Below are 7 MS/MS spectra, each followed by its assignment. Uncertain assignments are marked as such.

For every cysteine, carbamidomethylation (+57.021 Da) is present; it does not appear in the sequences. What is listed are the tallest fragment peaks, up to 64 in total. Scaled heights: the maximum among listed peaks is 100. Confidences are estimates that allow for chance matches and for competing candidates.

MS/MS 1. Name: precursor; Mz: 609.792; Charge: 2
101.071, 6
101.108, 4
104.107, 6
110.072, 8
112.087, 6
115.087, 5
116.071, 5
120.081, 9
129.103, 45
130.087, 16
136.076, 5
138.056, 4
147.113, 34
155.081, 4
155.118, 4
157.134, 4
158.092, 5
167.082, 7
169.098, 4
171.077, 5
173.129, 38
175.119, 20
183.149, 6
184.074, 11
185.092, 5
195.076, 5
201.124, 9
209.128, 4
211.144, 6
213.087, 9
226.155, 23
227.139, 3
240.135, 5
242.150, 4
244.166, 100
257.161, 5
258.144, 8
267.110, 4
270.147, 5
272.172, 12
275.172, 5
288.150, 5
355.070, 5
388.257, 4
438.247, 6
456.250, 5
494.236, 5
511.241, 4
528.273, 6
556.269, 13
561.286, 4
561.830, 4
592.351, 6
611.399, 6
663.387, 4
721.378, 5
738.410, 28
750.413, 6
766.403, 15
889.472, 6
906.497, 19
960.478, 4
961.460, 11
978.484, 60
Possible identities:
  SLS[+79.9663]TSAGFLQK | low, 60%
  SLST[+79.9663]SAGFLQK | very low, 35%
Neutral mass: 1217.569 Da
Fragment annotation under the best match:
101.071, 6 (Q immonium)
101.108, 4 (K immonium)
104.107, 6 (?)
110.072, 8 (?)
112.087, 6 (?)
115.087, 5 (?)
116.071, 5 (?)
120.081, 9 (F immonium)
129.103, 45 (y(1)-H2O)
130.087, 16 (y(1)-NH3)
136.076, 5 (?)
138.056, 4 (?)
147.113, 34 (y(1))
155.081, 4 (?)
155.118, 4 (?)
157.134, 4 (?)
158.092, 5 (?)
167.082, 7 (?)
169.098, 4 (?)
171.077, 5 (?)
173.129, 38 (a(2))
175.119, 20 (?)
183.149, 6 (?)
184.074, 11 (?)
185.092, 5 (?)
195.076, 5 (?)
201.124, 9 (b(2))
209.128, 4 (?)
211.144, 6 (?)
213.087, 9 (?)
226.155, 23 (?)
227.139, 3 (?)
240.135, 5 (?)
242.150, 4 (?)
244.166, 100 (?)
257.161, 5 (y(2)-H2O)
258.144, 8 (y(2)-NH3)
267.110, 4 (?)
270.147, 5 (b(3)-H3PO4)
272.172, 12 (?)
275.172, 5 (y(2))
288.150, 5 (?)
355.070, 5 (?)
388.257, 4 (y(3))
438.247, 6 (?)
456.250, 5 (?)
494.236, 5 (?)
511.241, 4 (?)
528.273, 6 (?)
556.269, 13 (?)
561.286, 4 (?)
561.830, 4 (?)
592.351, 6 (y(5))
611.399, 6 (?)
663.387, 4 (y(6))
721.378, 5 (?)
738.410, 28 (?)
750.413, 6 (y(7))
766.403, 15 (?)
889.472, 6 (?)
906.497, 19 (?)
960.478, 4 (?)
961.460, 11 (?)
978.484, 60 (?)

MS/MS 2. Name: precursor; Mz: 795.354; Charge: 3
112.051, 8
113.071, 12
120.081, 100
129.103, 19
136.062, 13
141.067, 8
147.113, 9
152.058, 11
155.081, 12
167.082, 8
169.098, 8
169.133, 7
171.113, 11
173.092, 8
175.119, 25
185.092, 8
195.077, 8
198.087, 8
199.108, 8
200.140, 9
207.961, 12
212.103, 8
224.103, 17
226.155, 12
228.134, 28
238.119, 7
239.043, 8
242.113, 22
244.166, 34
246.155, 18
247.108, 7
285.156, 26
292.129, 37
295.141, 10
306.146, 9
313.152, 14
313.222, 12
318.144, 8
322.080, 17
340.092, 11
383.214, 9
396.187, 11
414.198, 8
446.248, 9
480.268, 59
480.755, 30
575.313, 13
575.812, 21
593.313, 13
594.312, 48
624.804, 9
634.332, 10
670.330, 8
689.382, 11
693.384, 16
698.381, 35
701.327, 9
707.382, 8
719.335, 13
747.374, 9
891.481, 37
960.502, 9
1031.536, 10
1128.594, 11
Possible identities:
  S[+79.9663]ATATSFAIGNGPAS[+79.9663]PTVNPHAR | high, 95%
Neutral mass: 2383.040 Da
Fragment annotation:
112.051, 8 (?)
113.071, 12 (?)
120.081, 100 (F immonium)
129.103, 19 (?)
136.062, 13 (?)
141.067, 8 (b(2)-H3PO4)
147.113, 9 (?)
152.058, 11 (?)
155.081, 12 (int GP)
167.082, 8 (?)
169.098, 8 (int PA)
169.133, 7 (?)
171.113, 11 (int IG)
173.092, 8 (int AT)
175.119, 25 (y(1))
185.092, 8 (?)
195.077, 8 (?)
198.087, 8 (?)
199.108, 8 (int PT)
200.140, 9 (?)
207.961, 12 (?)
212.103, 8 (int NP)
224.103, 17 (?)
226.155, 12 (?)
228.134, 28 (?)
238.119, 7 (?)
239.043, 8 (b(2))
242.113, 22 (b(3)-H3PO4)
244.166, 34 (?)
246.155, 18 (y(2))
247.108, 7 (?)
285.156, 26 (int IGN)
292.129, 37 (?)
295.141, 10 (?)
306.146, 9 (int SFA)
313.152, 14 (b(4)-H3PO4)
313.222, 12 (?)
318.144, 8 (?)
322.080, 17 (b(3)-H2O)
340.092, 11 (b(3))
383.214, 9 (y(3))
396.187, 11 (?)
414.198, 8 (b(5)-H3PO4)
446.248, 9 (y(8) 2+)
480.268, 59 (y(4))
480.755, 30 (y(9)-H3PO4 2+)
575.313, 13 (?)
575.812, 21 (?)
593.313, 13 (y(12)-H3PO4 2+)
594.312, 48 (y(5))
624.804, 9 (?)
634.332, 10 (?)
670.330, 8 (?)
689.382, 11 (?)
693.384, 16 (y(6))
698.381, 35 (?)
701.327, 9 (?)
707.382, 8 (?)
719.335, 13 (b(8)-H3PO4)
747.374, 9 (?)
891.481, 37 (y(8))
960.502, 9 (y(9)-H3PO4)
1031.536, 10 (y(10)-H3PO4)
1128.594, 11 (y(11)-H3PO4)

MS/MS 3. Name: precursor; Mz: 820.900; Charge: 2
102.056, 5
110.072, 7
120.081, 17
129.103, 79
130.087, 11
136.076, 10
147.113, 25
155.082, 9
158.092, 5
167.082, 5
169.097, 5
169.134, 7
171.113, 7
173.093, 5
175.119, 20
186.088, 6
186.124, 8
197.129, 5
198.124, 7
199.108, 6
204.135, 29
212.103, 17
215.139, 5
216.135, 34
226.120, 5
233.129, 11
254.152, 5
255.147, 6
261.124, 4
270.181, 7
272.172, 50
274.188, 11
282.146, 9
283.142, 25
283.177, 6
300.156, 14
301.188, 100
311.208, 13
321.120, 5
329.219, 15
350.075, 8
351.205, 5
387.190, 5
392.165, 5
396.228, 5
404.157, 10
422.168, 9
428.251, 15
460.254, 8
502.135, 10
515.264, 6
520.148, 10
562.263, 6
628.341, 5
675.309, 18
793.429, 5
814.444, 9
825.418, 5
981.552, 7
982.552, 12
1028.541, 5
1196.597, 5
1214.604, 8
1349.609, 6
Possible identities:
  SKIGEDVSVISSS[+79.9663]PR | high, 85%
  SKIGEDVSVIS[+79.9663]SSPR | very low, 5%
  SKIGEDVSVISS[+79.9663]SPR | very low, 5%
Neutral mass: 1639.785 Da
Fragment annotation under the best match:
102.056, 5 (E immonium)
110.072, 7 (?)
120.081, 17 (?)
129.103, 79 (?)
130.087, 11 (?)
136.076, 10 (?)
147.113, 25 (?)
155.082, 9 (?)
158.092, 5 (y(1)-NH3)
167.082, 5 (?)
169.097, 5 (?)
169.134, 7 (?)
171.113, 7 (?)
173.093, 5 (?)
175.119, 20 (y(1))
186.088, 6 (?)
186.124, 8 (?)
197.129, 5 (?)
198.124, 7 (b(2)-H2O)
199.108, 6 (b(2)-NH3)
204.135, 29 (?)
212.103, 17 (?)
215.139, 5 (?)
216.135, 34 (b(2))
226.120, 5 (?)
233.129, 11 (?)
254.152, 5 (?)
255.147, 6 (y(2)-NH3)
261.124, 4 (?)
270.181, 7 (?)
272.172, 50 (y(2))
274.188, 11 (?)
282.146, 9 (int IGE-H2O)
283.142, 25 (?)
283.177, 6 (?)
300.156, 14 (int IGE)
301.188, 100 (?)
311.208, 13 (b(3)-H2O)
321.120, 5 (?)
329.219, 15 (b(3))
350.075, 8 (?)
351.205, 5 (?)
387.190, 5 (?)
392.165, 5 (?)
396.228, 5 (?)
404.157, 10 (?)
422.168, 9 (?)
428.251, 15 (int KIGE)
460.254, 8 (?)
502.135, 10 (?)
515.264, 6 (y(5)-H3PO4)
520.148, 10 (?)
562.263, 6 (?)
628.341, 5 (y(6)-H3PO4)
675.309, 18 (?)
793.429, 5 (?)
814.444, 9 (y(8)-H3PO4)
825.418, 5 (?)
981.552, 7 (?)
982.552, 12 (?)
1028.541, 5 (y(10)-H3PO4)
1196.597, 5 (?)
1214.604, 8 (y(12)-H3PO4)
1349.609, 6 (?)

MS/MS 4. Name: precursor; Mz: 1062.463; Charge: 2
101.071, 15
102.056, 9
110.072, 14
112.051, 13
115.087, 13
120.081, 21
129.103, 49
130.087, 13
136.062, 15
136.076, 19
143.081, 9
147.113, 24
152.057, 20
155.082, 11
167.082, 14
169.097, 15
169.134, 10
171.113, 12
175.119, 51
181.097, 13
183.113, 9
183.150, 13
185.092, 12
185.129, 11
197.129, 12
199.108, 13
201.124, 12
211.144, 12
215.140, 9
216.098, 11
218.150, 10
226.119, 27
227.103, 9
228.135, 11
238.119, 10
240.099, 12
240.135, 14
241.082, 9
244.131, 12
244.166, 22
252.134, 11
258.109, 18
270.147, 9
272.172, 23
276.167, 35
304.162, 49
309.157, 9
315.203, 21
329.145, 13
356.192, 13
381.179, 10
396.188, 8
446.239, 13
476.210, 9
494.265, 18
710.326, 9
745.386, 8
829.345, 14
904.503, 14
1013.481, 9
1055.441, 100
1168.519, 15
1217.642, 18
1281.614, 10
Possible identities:
  S[+79.9663]STASSLELIPESHEGDER | low, 50%
  SSTAS[+79.9663]SLELIPESHEGDER | very low, 15%
  SSTASS[+79.9663]LELIPESHEGDER | very low, 15%
  SST[+79.9663]ASSLELIPESHEGDER | very low, 10%
Neutral mass: 2122.911 Da
Fragment annotation under the best match:
101.071, 15 (?)
102.056, 9 (E immonium)
110.072, 14 (H immonium)
112.051, 13 (?)
115.087, 13 (?)
120.081, 21 (?)
129.103, 49 (?)
130.087, 13 (?)
136.062, 15 (?)
136.076, 19 (?)
143.081, 9 (?)
147.113, 24 (?)
152.057, 20 (?)
155.082, 11 (?)
167.082, 14 (?)
169.097, 15 (?)
169.134, 10 (?)
171.113, 12 (?)
175.119, 51 (y(1))
181.097, 13 (?)
183.113, 9 (?)
183.150, 13 (?)
185.092, 12 (?)
185.129, 11 (?)
197.129, 12 (?)
199.108, 13 (?)
201.124, 12 (?)
211.144, 12 (?)
215.140, 9 (?)
216.098, 11 (?)
218.150, 10 (?)
226.119, 27 (?)
227.103, 9 (?)
228.135, 11 (?)
238.119, 10 (?)
240.099, 12 (?)
240.135, 14 (?)
241.082, 9 (?)
244.131, 12 (?)
244.166, 22 (?)
252.134, 11 (?)
258.109, 18 (b(3)-H3PO4)
270.147, 9 (?)
272.172, 23 (?)
276.167, 35 (?)
304.162, 49 (y(2))
309.157, 9 (?)
315.203, 21 (?)
329.145, 13 (b(4)-H3PO4)
356.192, 13 (?)
381.179, 10 (?)
396.188, 8 (?)
446.239, 13 (?)
476.210, 9 (y(4))
494.265, 18 (?)
710.326, 9 (?)
745.386, 8 (?)
829.345, 14 (y(7))
904.503, 14 (?)
1013.481, 9 (precursor-H3PO4 2+)
1055.441, 100 (y(9))
1168.519, 15 (y(10))
1217.642, 18 (?)
1281.614, 10 (y(11))

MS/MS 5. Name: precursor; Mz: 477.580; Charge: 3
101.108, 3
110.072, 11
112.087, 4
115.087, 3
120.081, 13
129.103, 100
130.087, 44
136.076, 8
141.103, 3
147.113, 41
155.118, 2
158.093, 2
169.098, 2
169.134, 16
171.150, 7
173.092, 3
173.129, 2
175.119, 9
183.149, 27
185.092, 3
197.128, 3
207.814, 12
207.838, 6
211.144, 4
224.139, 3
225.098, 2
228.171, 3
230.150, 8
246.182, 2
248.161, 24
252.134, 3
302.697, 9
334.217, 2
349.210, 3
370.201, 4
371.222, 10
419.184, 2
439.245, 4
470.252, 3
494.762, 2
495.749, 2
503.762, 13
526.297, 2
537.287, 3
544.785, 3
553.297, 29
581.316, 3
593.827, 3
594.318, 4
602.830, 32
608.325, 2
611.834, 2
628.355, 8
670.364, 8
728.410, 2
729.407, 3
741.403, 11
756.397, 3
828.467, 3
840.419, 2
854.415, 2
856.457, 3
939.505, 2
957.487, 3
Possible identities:
  KVVTRET[+79.9663]STTTK | low, 60%
  KVVT[+79.9663]RETSTTTK | very low, 30%
  KVVTRETS[+79.9663]TTTK | very low, 5%
Neutral mass: 1429.718 Da
Fragment annotation under the best match:
101.108, 3 (a(1))
110.072, 11 (?)
112.087, 4 (R-NH3 immonium)
115.087, 3 (?)
120.081, 13 (?)
129.103, 100 (y(1)-H2O)
130.087, 44 (y(1)-NH3)
136.076, 8 (?)
141.103, 3 (?)
147.113, 41 (y(1))
155.118, 2 (b(3)-H2O 2+)
158.093, 2 (?)
169.098, 2 (?)
169.134, 16 (?)
171.150, 7 (?)
173.092, 3 (?)
173.129, 2 (?)
175.119, 9 (?)
183.149, 27 (?)
185.092, 3 (?)
197.128, 3 (?)
207.814, 12 (?)
207.838, 6 (?)
211.144, 4 (b(2)-NH3)
224.139, 3 (?)
225.098, 2 (?)
228.171, 3 (b(2))
230.150, 8 (y(2)-H2O)
246.182, 2 (?)
248.161, 24 (y(2))
252.134, 3 (?)
302.697, 9 (?)
334.217, 2 (?)
349.210, 3 (y(3))
370.201, 4 (?)
371.222, 10 (?)
419.184, 2 (?)
439.245, 4 (?)
470.252, 3 (?)
494.762, 2 (?)
495.749, 2 (?)
503.762, 13 (y(9)-H3PO4 2+)
526.297, 2 (?)
537.287, 3 (y(5))
544.785, 3 (?)
553.297, 29 (y(10)-H3PO4 2+)
581.316, 3 (?)
593.827, 3 (b(11)-H3PO4 2+)
594.318, 4 (?)
602.830, 32 (y(11)-H3PO4 2+)
608.325, 2 (?)
611.834, 2 (?)
628.355, 8 (?)
670.364, 8 (?)
728.410, 2 (?)
729.407, 3 (?)
741.403, 11 (?)
756.397, 3 (?)
828.467, 3 (?)
840.419, 2 (?)
854.415, 2 (?)
856.457, 3 (?)
939.505, 2 (?)
957.487, 3 (?)

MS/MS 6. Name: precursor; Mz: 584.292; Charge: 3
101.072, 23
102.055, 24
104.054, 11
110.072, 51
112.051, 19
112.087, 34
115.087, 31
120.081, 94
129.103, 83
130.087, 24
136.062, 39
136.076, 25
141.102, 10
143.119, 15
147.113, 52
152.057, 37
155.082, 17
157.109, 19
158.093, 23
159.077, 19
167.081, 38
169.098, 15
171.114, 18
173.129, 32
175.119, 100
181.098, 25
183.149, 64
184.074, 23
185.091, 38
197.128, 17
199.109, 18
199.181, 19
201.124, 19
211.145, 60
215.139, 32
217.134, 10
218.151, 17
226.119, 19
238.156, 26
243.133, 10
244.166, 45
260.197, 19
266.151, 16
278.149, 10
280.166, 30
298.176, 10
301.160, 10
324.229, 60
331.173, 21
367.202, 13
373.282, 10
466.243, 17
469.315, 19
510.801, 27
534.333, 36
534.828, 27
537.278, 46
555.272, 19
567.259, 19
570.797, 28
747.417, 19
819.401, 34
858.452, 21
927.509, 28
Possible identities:
  LPSIPSMPT[+79.9663]PIAGSFR | moderate, 65%
  LPSIPS[+79.9663]MPTPIAGSFR | very low, 30%
Neutral mass: 1749.854 Da
Fragment annotation under the best match:
101.072, 23 (?)
102.055, 24 (?)
104.054, 11 (M immonium)
110.072, 51 (?)
112.051, 19 (?)
112.087, 34 (R-NH3 immonium)
115.087, 31 (?)
120.081, 94 (F immonium)
129.103, 83 (?)
130.087, 24 (?)
136.062, 39 (?)
136.076, 25 (?)
141.102, 10 (?)
143.119, 15 (?)
147.113, 52 (?)
152.057, 37 (?)
155.082, 17 (?)
157.109, 19 (y(1)-H2O)
158.093, 23 (y(1)-NH3)
159.077, 19 (?)
167.081, 38 (?)
169.098, 15 (?)
171.114, 18 (?)
173.129, 32 (?)
175.119, 100 (y(1))
181.098, 25 (?)
183.149, 64 (a(2))
184.074, 23 (?)
185.091, 38 (?)
197.128, 17 (?)
199.109, 18 (?)
199.181, 19 (?)
201.124, 19 (?)
211.145, 60 (b(2))
215.139, 32 (?)
217.134, 10 (?)
218.151, 17 (?)
226.119, 19 (?)
238.156, 26 (?)
243.133, 10 (?)
244.166, 45 (?)
260.197, 19 (?)
266.151, 16 (?)
278.149, 10 (?)
280.166, 30 (b(3)-H2O)
298.176, 10 (b(3))
301.160, 10 (?)
324.229, 60 (?)
331.173, 21 (?)
367.202, 13 (?)
373.282, 10 (?)
466.243, 17 (y(4))
469.315, 19 (?)
510.801, 27 (?)
534.333, 36 (?)
534.828, 27 (?)
537.278, 46 (y(5))
555.272, 19 (?)
567.259, 19 (?)
570.797, 28 (?)
747.417, 19 (y(7))
819.401, 34 (y(15) 2+)
858.452, 21 (?)
927.509, 28 (y(9)-H3PO4)

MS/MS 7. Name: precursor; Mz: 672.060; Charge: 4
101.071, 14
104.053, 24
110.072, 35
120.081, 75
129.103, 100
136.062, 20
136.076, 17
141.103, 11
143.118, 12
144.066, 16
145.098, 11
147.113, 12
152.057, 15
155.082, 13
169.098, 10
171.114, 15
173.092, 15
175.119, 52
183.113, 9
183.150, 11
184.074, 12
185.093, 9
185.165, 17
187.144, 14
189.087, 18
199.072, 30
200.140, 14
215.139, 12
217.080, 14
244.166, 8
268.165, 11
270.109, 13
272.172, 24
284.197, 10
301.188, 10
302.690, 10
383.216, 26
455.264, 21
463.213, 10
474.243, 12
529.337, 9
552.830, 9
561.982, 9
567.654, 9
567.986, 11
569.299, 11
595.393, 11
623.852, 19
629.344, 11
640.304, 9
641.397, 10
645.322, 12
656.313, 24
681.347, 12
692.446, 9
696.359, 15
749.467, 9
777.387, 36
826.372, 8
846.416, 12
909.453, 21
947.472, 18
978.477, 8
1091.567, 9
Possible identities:
  DTATATLASMAPPMHIS[+79.9663]PGVSADAHR | high, 90%
Neutral mass: 2684.211 Da
Fragment annotation:
101.071, 14 (?)
104.053, 24 (M immonium)
110.072, 35 (H immonium)
120.081, 75 (?)
129.103, 100 (?)
136.062, 20 (?)
136.076, 17 (?)
141.103, 11 (?)
143.118, 12 (?)
144.066, 16 (?)
145.098, 11 (?)
147.113, 12 (?)
152.057, 15 (?)
155.082, 13 (?)
169.098, 10 (?)
171.114, 15 (?)
173.092, 15 (?)
175.119, 52 (y(1))
183.113, 9 (?)
183.150, 11 (?)
184.074, 12 (?)
185.093, 9 (?)
185.165, 17 (?)
187.144, 14 (?)
189.087, 18 (a(2))
199.072, 30 (b(2)-H2O)
200.140, 14 (?)
215.139, 12 (?)
217.080, 14 (b(2))
244.166, 8 (?)
268.165, 11 (?)
270.109, 13 (b(3)-H2O)
272.172, 24 (?)
284.197, 10 (?)
301.188, 10 (?)
302.690, 10 (?)
383.216, 26 (y(3))
455.264, 21 (?)
463.213, 10 (int PPMH)
474.243, 12 (?)
529.337, 9 (?)
552.830, 9 (?)
561.982, 9 (?)
567.654, 9 (?)
567.986, 11 (?)
569.299, 11 (?)
595.393, 11 (?)
623.852, 19 (?)
629.344, 11 (?)
640.304, 9 (?)
641.397, 10 (?)
645.322, 12 (?)
656.313, 24 (y(6))
681.347, 12 (?)
692.446, 9 (?)
696.359, 15 (?)
749.467, 9 (?)
777.387, 36 (y(15)-H3PO4 2+)
826.372, 8 (y(15) 2+)
846.416, 12 (?)
909.453, 21 (y(9))
947.472, 18 (?)
978.477, 8 (y(10)-H3PO4)
1091.567, 9 (y(11)-H3PO4)

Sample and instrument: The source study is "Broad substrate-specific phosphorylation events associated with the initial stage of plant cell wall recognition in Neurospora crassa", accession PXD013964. This sample is of Neurospora crassa origin. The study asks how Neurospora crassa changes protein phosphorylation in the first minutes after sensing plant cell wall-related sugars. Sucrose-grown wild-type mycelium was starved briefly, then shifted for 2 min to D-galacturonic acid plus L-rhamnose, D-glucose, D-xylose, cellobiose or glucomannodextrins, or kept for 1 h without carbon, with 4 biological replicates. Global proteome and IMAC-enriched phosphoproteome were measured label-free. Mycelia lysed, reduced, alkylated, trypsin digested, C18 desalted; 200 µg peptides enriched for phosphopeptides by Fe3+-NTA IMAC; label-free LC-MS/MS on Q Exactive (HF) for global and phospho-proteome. Protein cleavage by trypsin.